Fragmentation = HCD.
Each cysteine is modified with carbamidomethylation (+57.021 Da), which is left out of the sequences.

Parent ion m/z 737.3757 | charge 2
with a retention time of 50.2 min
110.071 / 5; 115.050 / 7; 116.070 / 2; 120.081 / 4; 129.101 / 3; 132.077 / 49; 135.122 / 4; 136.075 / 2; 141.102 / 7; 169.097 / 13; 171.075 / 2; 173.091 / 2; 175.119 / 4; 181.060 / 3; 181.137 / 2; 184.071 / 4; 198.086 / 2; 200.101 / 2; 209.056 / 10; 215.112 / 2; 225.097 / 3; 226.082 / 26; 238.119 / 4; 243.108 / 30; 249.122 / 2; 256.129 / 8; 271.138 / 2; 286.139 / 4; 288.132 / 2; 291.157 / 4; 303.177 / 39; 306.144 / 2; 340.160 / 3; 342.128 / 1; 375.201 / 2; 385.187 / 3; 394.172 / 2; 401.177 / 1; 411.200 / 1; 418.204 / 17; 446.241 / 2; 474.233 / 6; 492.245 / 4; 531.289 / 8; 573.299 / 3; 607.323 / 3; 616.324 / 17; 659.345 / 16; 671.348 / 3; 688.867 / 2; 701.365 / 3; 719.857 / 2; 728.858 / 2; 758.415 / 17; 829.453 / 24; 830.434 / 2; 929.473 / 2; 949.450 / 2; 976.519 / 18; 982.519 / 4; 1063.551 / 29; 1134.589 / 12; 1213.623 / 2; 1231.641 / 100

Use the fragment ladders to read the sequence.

Precursor: m/z 737.3757; charge: 2+; neutral mass: 1472.737 Da.

Here is the y series, read from the C-terminus and starting from water plus a proton (19.018):
y1 175.119: +156.101 = R
y? 303.177: +128.058 = a gap that fits Q, or A + G (order open)
y? 418.204: +115.027 = maybe D
y? 531.289: +113.085 = L/I
y? 659.345: +128.056 = Q
y? 758.415: +99.070 = V
y? 829.453: +71.038 = A
y? 976.519: +147.066 = F
y? 1063.551: +87.032 = S
y? 1134.589: +71.038 = A
y? 1231.641: +97.052 = P
Beyond the last y ion, up to the whole peptide (MH+): 242.10 = a gap that fits N + Q (order open)

b series, reading in from the N-terminus, initial value a proton (1.007):
b2 243.108: +242.101 = a gap that fits N + Q (order open)
b3 340.160: +97.052 = P
b4 411.200: +71.040 = A

What the steps support is [gap 242.101]PASFAVQL[gap 115.027][gap 128.058]R; they leave the rest open. I and L are not distinguished.

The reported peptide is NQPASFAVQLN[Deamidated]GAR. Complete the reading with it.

NQ weighs 242.102, for the gap of 242.101.
N[Deamidated] weighs 115.027, for the gap of 115.027.
GA weighs 128.059, for the gap of 128.058.
The peptide's calculated mass is 1472.737 Da.

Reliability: 99%
Annotated peaks: F immonium = 120.081, int(PA-CO) = 141.102, int(PA) = 169.097, y1 = 175.119, a2 = 215.112, b2-H2O = 225.097, b2-NH3 = 226.082, int(PAS-H2O) = 238.119, b2 = 243.108, int(PAS) = 256.129, int(LN[Deamidated]G) = 286.139, int(ASF-H2O) = 288.132, y3 = 303.177, int(ASF) = 306.144, b3 = 340.160, b4-NH3 = 394.172, y4-NH3 = 401.177, b4 = 411.200, y4 = 418.204, int(FAVQ) = 446.241, int(PASFA) = 474.233, y5 = 531.289, int(PASFAV) = 573.299, y12-H2O²⁺ = 607.323, y12²⁺ = 616.324, y6 = 659.345, y13-H2O²⁺ = 671.348, prec-NH3²⁺ = 728.858, y7 = 758.415, y8 = 829.453, y9 = 976.519, y10 = 1063.551, y11 = 1134.589, y12-H2O = 1213.623, y12 = 1231.641